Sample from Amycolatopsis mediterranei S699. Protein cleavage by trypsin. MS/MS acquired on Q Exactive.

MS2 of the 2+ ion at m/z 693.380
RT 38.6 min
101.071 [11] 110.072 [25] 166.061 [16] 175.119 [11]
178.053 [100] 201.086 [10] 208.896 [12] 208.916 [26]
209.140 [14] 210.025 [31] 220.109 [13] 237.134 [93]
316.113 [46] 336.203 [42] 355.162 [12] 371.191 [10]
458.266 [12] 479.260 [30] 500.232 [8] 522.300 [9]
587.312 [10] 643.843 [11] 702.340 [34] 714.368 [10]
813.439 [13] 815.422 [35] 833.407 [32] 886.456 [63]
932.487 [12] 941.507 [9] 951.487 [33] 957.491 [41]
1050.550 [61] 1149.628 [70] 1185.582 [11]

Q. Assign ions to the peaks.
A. 110.072 [Imm-H]; 175.119 [y1]; 209.140 [a2]; 237.134 [b2]; 336.203 [b3]; 522.300 [y4]; 643.843 [y11++]; 833.407 [y7-NH3]; 951.487 [y8]; 1050.550 [y9]; 1149.628 [y10]

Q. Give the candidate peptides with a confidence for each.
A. VHVVTVNDYLAR
Confidence: secure, 99%
Apparently also in the isolation window: AEDLAAIDESPVR [z=2] - 201.086 [b2]; 316.113 [b3]; 500.232 [b5]; 587.312 [y5]; 702.340 [y6]; 815.422 [y7]; 886.456 [y8]